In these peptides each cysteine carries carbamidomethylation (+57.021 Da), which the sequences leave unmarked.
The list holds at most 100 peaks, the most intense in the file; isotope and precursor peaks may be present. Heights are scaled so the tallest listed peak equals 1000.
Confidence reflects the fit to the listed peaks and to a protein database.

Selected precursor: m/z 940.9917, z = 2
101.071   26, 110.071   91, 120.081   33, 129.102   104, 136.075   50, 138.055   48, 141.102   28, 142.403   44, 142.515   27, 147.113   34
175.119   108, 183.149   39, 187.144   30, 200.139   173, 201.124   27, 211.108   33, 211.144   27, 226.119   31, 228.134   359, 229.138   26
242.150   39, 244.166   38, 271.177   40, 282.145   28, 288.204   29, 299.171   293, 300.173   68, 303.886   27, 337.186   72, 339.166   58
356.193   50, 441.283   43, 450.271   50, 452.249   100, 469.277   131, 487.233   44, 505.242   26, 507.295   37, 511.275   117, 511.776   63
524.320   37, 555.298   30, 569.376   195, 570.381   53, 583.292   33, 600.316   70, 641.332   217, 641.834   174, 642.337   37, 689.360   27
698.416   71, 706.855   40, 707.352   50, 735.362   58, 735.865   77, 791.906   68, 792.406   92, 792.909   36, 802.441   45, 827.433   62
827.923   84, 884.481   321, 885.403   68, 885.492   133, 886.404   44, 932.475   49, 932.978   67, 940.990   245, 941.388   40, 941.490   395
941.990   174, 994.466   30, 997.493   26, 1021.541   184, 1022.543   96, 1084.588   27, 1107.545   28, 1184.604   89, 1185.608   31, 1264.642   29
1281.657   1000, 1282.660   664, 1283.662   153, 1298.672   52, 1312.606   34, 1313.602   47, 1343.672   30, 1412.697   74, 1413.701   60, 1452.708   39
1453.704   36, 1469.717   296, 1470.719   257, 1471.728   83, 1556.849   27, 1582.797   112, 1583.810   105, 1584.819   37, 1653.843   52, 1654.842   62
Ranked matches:
#1 NLALGMPYHGEEPLALR (99%)
Mods: none; Formula: C84H133N23O24S; Theoretical neutral mass: 1879.9615 Da; Error: +3.9 ppm; Bond coverage: 12 of 16; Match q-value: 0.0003
Explained peaks: 1281.657: y11; 1282.660: y11 isotope; 941.490: p^2 isotope; 228.134: b2; 884.481: y8; 1469.717: y13; 299.171: b3; 1470.719: y13 isotope; 940.990: p^2; 641.332: y11^2; 569.376: y5; 1021.541: y9; 641.834: y11^2 isotope; 941.990: p^2 2nd isotope; 200.139: a2; 1283.662: y11 2nd isotope; 885.492: y8 isotope; 469.277: b5; 511.275: y9^2; 1582.797: y14; 175.119: y1; 1583.810: y14 isotope; 452.249: b5-NH3; 1022.543: y9 isotope; 792.406: y14^2 isotope; 110.071: H immonium; 1184.604: y10; 1471.728: y13 2nd isotope; 735.865: y13^2 isotope; 1412.697: y12; 698.416: y6; 600.316: b6; 791.906: y14^2; 300.173: b3 isotope; 932.978: p-NH3^2 isotope; 511.776: y9^2 isotope; 1654.842: y15 isotope; 1413.701: y12 isotope; 735.362: y13^2; 570.381: y5 isotope; 1653.843: y15; 136.075: Y immonium; 707.352: y12^2 isotope; 932.475: p-NH3^2; 1313.602: b12 isotope; 441.283: a5; 706.855: y12^2; 271.177: a3; 183.149: int(PL-CO); 242.150: int(ALG); 1584.819: y14 2nd isotope; 642.337: y11^2 2nd isotope; 792.909: y14^2 2nd isotope; 1312.606: b12; 211.108: b2-NH3; 583.292: b6-NH3; 1185.608: y10 isotope; 1264.642: y11-NH3; 288.204: y2; 282.145: b3-NH3; 211.144: int(PL); 997.493: b9; 229.138: b2 isotope

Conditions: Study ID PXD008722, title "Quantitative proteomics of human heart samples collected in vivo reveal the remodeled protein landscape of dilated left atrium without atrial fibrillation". Species: Homo sapiens. Sample conditions: material: right atrium biopsy; clinical group: mitral valve regurgitation; fraction: 10. The digest was prepared with trypsin. Instrument used: Q Exactive. Fragmentation used: HCD.